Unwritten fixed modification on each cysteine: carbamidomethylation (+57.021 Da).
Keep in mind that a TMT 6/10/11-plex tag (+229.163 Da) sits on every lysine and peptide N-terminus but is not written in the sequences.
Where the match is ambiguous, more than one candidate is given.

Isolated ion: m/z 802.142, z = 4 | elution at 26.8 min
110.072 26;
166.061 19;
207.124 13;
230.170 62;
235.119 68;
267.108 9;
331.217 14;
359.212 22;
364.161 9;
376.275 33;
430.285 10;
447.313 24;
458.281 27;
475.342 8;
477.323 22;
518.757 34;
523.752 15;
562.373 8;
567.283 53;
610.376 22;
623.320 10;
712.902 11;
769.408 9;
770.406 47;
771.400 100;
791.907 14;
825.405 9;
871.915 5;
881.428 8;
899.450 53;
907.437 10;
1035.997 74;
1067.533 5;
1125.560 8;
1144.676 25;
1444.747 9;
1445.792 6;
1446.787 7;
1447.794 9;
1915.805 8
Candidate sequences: {"TYETTLEKCCAAADPHECYAK": "99%"}
Modifications: only the fixed ones; Calculated monoisotopic mass: 3204.5498 Da; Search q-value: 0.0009; Protein's organism: Homo sapiens; Neutral mass: 3204.539 Da
Annotation: 376.275 y1 | 447.313 y2 | 610.376 y3 | 770.406 y4 | 899.450 y5 | 518.757 y6^2+ | 567.283 y7^2+ | 331.217 b1 | 623.320 b3 | 712.902 b8^2+ | 430.285 y2-NH3 | 364.161 int. PHE | 110.072 imm. H | 230.170 intact tag

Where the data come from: The sample analysed here came from Homo sapiens. The proteins were cleaved with trypsin. Instrument and fragmentation method: Q Exactive, HCD.